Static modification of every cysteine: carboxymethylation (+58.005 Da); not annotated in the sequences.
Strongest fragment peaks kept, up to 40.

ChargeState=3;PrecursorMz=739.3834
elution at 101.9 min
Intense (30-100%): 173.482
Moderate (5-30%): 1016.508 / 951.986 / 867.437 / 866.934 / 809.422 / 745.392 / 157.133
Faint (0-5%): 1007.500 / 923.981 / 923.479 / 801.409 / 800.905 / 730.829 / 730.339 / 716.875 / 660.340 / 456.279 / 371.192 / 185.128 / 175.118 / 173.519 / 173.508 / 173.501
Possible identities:
#1 ALEGLDQGITEILM[Dioxidation]NRPSAR | outside chance, 35%
Ions assigned: 157.133: a2; 175.118: y1; 185.128: b2; 371.192: b4; 660.340: y11++; 716.875: y12++; 745.392: y13++; 800.905: y14-NH3++; 801.409: y14-NH3++ M+1; 809.422: y14++; 866.934: y15++; 867.437: y15++ M+1; 923.479: y16++; 923.981: y16++ M+1; 951.986: y17++; 1007.500: y18-H2O++; 1016.508: y18++

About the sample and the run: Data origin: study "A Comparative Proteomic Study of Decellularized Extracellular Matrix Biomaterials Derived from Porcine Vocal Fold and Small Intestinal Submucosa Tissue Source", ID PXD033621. Organism of origin: Sus scrofa. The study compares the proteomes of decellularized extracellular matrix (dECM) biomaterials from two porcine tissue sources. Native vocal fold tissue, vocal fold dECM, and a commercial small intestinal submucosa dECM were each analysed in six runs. Sample conditions: material: small intestinal submucosa; treatment: decellularized (commercial). The proteins had been digested by trypsin. Mass spectrometer: Orbitrap Fusion.